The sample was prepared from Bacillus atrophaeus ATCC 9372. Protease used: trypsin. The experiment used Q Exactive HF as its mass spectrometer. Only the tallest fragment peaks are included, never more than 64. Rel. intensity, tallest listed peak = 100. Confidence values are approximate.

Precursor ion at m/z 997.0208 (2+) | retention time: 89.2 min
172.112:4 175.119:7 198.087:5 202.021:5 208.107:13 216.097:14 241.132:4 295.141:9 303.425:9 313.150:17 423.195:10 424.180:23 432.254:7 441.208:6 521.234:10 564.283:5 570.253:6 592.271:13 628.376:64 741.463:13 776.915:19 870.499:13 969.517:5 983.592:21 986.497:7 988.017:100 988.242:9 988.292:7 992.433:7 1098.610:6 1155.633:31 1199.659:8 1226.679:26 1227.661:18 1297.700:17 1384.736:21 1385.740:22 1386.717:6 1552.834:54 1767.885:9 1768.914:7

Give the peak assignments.
988.017  precursor-H2O²⁺
628.376  y6
1552.834  y16
1155.633  y11
1226.679  y12
424.180  b4-NH3
1385.740  y14 13C
1384.736  y14
983.592  y9
776.915  y16²⁺
313.150  b3
1297.700  y13
216.097  internal SQ
208.107  b2-H2O
741.463  y7
592.271  b6-NH3
870.499  y8
423.195  b4-H2O
521.234  b5-NH3
295.141  b3-H2O
992.433  b11-H2O
175.119  y1
432.254  y4
1098.610  y10
441.208  b4
198.087  internal SQ-H2O

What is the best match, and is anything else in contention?
QPSQPASAAGDIEIPVTGVR (very high)